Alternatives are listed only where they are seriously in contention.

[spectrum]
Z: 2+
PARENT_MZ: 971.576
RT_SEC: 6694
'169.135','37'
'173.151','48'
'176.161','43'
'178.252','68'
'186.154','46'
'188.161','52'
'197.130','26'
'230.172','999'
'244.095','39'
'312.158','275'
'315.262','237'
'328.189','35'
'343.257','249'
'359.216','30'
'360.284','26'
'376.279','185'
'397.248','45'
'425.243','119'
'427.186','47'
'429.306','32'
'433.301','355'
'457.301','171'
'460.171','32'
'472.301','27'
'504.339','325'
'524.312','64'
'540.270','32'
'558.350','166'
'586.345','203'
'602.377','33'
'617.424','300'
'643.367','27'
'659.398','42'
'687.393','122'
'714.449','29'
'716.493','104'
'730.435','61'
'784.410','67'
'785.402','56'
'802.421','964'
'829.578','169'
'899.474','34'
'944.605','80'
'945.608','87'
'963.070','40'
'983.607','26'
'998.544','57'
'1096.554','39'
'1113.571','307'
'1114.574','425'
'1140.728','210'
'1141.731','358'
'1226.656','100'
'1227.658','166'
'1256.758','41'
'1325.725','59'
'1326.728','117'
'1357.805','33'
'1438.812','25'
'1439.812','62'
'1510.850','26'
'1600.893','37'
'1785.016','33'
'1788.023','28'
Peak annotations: 376.279 is y1 +K[TMT6plex] | 433.301 is y2 +G | 504.339 is y3 +A | 617.424 is y4 +L | 716.493 is y5 +V | 829.578 is y6 +L | 944.605 is y7 +D | 1140.728 is y9 +PV | 343.257 is b1 +[TMT6plex]-I | 457.301 is b2 +N | 586.345 is b3 +E | 687.393 is b4 +T | 802.421 is b5 +D | 899.474 is b6 +P | 998.544 is b7 +V | 1113.571 is b8 +D | 1226.656 is b9 +L | 1325.725 is b10 +V | 1438.812 is b11 +L | 784.410 is b5-18 | 785.402 is b5-17 | 1096.554 is b8-17 | 315.262 is a1 | 429.306 is a2 | 558.350 is a3 | 659.398 is a4 | 963.070 is precursor-17^2 | 169.135 is PV-28 internal | 197.130 is PV internal | 244.095 is NE internal | 312.158 is DPV internal | 328.189 is VDL internal | 425.243 is PVDL internal | 427.186 is DPVD internal | 460.171 is NETD internal | 524.312 is PVDLV internal | 230.172 is intact tag | 945.608 is y7 13C | 1114.574 is b8 13C
Putative IDs: {"[TMT6plex]-INETDPVDLVLAGK[TMT6plex]": 0.99}
Mods: a TMT 6/10/11-plex tag on the N-terminus and a TMT 6/10/11-plex tag on K14; Elemental formula: C81[13C]8H150N18[15N]2O27; Matched intensity: 82%; Backbone bonds with an ion: 13 of 13; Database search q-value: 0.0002; Protein: Electron transfer flavoprotein small subunit (Dhaf_2776, B8FX81); Location: 108-121; Taxon: Desulfitobacterium hafniense; Observed mass: 1941.137 Da

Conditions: The biological material was derived from Desulfitobacterium hafniense DCB-2. Sample conditions: strain: DCB-2; material: cells; extract: OFF-Gel peptide fraction; fraction: 01. The digestion used trypsin. How were the spectra acquired? On Orbitrap Fusion Lumos, using HCD.